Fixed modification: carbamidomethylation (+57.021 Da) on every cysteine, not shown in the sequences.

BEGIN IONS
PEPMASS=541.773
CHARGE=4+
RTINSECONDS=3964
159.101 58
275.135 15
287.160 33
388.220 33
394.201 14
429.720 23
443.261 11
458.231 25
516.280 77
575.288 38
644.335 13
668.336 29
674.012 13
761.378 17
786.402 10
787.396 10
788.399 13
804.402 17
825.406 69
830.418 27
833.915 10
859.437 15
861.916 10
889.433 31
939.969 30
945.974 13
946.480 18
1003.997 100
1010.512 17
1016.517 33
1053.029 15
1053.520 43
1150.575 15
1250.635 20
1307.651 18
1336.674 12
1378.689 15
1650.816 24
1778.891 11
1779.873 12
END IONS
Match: EQLQAGWSVHPGAQTDRQR
Confidence in the match: high, 99%
Formula: C91H142N32O30 | Theoretical neutral mass: 2163.0570 Da | Explained intensity: 87% | Backbone bonds with an ion: 13 of 18 | Species: Mus musculus | Precursor neutral mass: 2163.063 Da | Order not fixed by the main ion series: E1-Q2, A5-G6, S8-V9, H10-P11, Q14-T15
Assignments: 1003.997 = c18 2+, 516.280 = c4, 825.406 = z15 2+, 159.101 = z1, 575.288 = z10 2+, 388.220 = c3, 287.160 = z2, 1016.517 = c9, 889.433 = z16 2+, 939.969 = c17 2+, 668.336 = z12 2+, 830.418 = c7, 458.231 = z8 2+, 1650.816 = z15+H, 429.720 = z7 2+, 1250.635 = c11, 946.480 = z17 2+ M+1, 1307.651 = c12, 804.402 = c15 2+, 761.378 = z13 2+, 1150.575 = z10+H, 859.437 = z7+H, 1378.689 = c13, 275.135 = c2, 394.201 = z6 2+, 788.399 = z6+H, 644.335 = c6, 945.974 = z17 2+, 1336.674 = z12+H, 443.261 = z3, 861.916 = c16 2+, 787.396 = z6

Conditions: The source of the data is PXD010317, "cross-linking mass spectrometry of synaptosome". This sample is of Mus musculus origin. Sample details: run type: fraction series; strain: C57BL/6; material: cerebellum; extract: synaptosome fraction; treatment: DSSO cross-linking; fraction: SCX fraction 19. Protease for the digest: trypsin. The instrument in this experiment was LTQ Orbitrap Elite; ions were fragmented by ETD.